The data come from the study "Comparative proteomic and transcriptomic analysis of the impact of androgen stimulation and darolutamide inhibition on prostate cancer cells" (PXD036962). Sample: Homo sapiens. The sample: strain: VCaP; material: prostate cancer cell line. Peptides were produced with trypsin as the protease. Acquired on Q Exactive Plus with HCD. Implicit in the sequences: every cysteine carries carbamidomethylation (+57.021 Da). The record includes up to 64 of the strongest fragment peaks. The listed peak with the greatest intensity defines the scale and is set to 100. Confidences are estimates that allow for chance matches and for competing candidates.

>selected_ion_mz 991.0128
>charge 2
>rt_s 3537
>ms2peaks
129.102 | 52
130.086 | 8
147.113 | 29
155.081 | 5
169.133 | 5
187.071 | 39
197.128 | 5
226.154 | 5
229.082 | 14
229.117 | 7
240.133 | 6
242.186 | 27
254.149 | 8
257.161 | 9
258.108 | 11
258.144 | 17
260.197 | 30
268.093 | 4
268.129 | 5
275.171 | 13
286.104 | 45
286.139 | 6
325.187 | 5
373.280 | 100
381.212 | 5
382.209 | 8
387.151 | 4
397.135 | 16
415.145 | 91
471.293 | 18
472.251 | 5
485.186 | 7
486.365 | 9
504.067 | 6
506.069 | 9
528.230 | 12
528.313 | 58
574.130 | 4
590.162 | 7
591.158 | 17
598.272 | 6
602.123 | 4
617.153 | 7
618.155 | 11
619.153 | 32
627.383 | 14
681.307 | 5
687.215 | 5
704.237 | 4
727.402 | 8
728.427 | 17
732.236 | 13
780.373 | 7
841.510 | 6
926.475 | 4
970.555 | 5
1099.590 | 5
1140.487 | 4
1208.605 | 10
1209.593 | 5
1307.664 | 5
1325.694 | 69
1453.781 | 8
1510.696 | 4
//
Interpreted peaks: 415.145 = b4, 1325.694 = y12, 528.313 = y5, 129.102 = y1-18, 286.104 = b3, 187.071 = int. GE, 147.113 = y1, 242.186 = int. LK, 471.293 = y4, 728.427 = y7, 258.144 = y2-17, 397.135 = b4-18, 229.082 = b2, 627.383 = y6, 275.171 = y2, 528.230 = b5, 258.108 = a3, 257.161 = y2-18, 382.209 = int. GPVQ, 254.149 = int. VGP, 727.402 = y13^2+, 130.086 = y1-17, 1453.781 = y13, 485.186 = int. PEEE, 598.272 = int. PEEEI, 841.510 = y8, 325.187 = int. PVQ, 197.128 = int. PV, 1099.590 = y10, 226.154 = int. KP, 155.081 = int. GP, 169.133 = int. PV-28, 970.555 = y9, 387.151 = a4, 268.093 = b3-18
Sequence: (+27.99)-EAGELKPEEEITVGPVQK [fairly confident]
Elemental formula: C86H141N21O32 | Protein's organism: Homo sapiens | Order not shown by the fragments: E1-A2, P7-E8, P15-V16